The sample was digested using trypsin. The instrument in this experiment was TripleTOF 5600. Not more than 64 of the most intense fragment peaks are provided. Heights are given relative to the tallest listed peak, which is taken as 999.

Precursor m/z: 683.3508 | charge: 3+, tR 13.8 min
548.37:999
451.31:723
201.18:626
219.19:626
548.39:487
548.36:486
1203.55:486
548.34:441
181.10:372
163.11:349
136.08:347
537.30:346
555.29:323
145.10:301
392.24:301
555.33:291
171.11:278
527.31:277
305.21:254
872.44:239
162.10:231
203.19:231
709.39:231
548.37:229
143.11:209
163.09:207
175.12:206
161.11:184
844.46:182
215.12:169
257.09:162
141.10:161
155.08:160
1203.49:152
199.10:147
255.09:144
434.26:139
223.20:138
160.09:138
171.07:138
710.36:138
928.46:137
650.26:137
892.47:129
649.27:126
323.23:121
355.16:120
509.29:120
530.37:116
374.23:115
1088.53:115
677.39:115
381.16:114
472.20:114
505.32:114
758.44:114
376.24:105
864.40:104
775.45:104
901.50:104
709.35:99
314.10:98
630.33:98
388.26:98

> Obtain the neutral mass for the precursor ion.
(m/z − 1.00728) × 3 = 2047.031 Da.

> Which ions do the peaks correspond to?
y1 +K[iTRAQ8plex] 451.31, y2 +P 548.37, b1 +[iTRAQ8plex]-S 392.24, b4 +YPG 709.39, b5 +Y 872.44, b7 +TD 1088.53, b8 +D 1203.55, b2-H2O 537.30, a2 527.31, a5 844.46, Imm-Y 136.08

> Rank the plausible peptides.
[iTRAQ8plex]-SYPGYTDDPTVPK[iTRAQ8plex] (very strong)

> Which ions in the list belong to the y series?
y1 and y2.

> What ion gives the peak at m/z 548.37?
Peak at m/z 548.37, assigned y2: the last 2 residues (PK), charge 1+.